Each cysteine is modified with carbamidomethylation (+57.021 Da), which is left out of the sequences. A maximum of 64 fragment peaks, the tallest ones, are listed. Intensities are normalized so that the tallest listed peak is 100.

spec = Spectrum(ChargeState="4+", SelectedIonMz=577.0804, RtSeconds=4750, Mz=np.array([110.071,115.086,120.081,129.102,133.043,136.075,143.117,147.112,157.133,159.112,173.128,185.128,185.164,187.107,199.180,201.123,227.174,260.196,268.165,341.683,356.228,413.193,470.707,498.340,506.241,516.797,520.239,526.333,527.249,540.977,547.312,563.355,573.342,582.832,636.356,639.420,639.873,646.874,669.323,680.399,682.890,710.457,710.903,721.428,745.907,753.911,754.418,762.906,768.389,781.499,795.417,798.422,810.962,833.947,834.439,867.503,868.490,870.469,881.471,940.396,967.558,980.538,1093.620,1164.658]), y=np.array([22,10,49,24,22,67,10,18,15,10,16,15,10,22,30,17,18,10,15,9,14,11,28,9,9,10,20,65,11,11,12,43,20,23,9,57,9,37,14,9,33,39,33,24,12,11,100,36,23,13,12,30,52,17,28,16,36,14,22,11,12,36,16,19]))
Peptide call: KGGLIGLAACSIALGKDSGLYLK [confident, 99%]
Modified residues: only the fixed ones
Chemical formula: C103H177N27O30S
Calculated mass: 2304.2875 Da
Precursor mass error: +2.1 ppm
Bond coverage: 13 of 22
From protein: Protein VAC14 homolog (VAC14, Q08AM6)
Protein's organism: Homo sapiens
Measured neutral mass: 2304.292 Da
What each peak is: {"129.102": "y1-H2O", "133.043": "imm. C(cam)", "136.075": "imm. Y", "147.112": "y1", "260.196": "y2", "356.228": "b4", "498.340": "a6", "526.333": "b6", "547.312": "y10^2", "582.832": "y11^2", "639.420": "b7", "680.399": "y6", "682.890": "y13^2", "710.457": "b8", "762.906": "y14^2", "781.499": "b9", "795.417": "y7", "798.422": "y15^2", "833.947": "y16^2", "881.471": "y17-H2O^2", "980.538": "y9", "1093.620": "y10", "1164.658": "y11"}

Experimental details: Organism: Homo sapiens. Conditions of this sample: extract: whole proteome; method: triplex SILAC (light/medium/heavy), basic reversed-phase fractionation, Q Exactive; silac mix: light lenalidomide 1 uM, medium lenalidomide 10 uM, heavy DMSO; fraction: 10. Peptides were produced with trypsin as the protease. Ions fragmented via HCD.